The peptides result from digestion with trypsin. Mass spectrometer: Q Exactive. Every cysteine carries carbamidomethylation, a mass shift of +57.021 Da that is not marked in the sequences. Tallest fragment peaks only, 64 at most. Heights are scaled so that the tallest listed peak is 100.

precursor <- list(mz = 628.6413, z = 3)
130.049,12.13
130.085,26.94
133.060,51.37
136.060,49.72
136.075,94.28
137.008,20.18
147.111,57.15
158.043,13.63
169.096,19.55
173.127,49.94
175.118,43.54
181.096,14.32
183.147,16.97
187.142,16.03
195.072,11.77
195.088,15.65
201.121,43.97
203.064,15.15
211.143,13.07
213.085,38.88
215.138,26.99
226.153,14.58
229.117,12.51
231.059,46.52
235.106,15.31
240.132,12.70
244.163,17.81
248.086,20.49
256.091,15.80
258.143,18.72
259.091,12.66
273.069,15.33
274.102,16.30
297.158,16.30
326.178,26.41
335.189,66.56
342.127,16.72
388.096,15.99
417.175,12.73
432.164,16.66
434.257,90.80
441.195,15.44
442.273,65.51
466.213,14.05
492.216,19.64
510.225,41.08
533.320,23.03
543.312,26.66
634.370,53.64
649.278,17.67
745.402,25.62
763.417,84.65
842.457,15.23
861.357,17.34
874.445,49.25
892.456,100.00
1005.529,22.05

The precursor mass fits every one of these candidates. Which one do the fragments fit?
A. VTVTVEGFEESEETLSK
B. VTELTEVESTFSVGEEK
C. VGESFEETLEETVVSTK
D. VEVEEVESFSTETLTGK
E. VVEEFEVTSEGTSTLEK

Answer: C, VGESFEETLEETVVSTK. Matched b and y fragment ions: 2 for A, 2 for B, 9 for C, 2 for D and 1 for E.

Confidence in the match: near certain, 99%
Peak assignments:
y1+	147.111
y3+	335.189
y4+	434.257
y5+	533.320
y6+	634.370
y7+	763.417
y8+	892.456
y9+	1005.529
b6+	649.278
y1-NH3+	130.085
y7-H2O+	745.402
y8-H2O+	874.445
b8-H2O+	861.357
a3+	258.143
internal-GES-H2O	256.091
internal-GES	274.102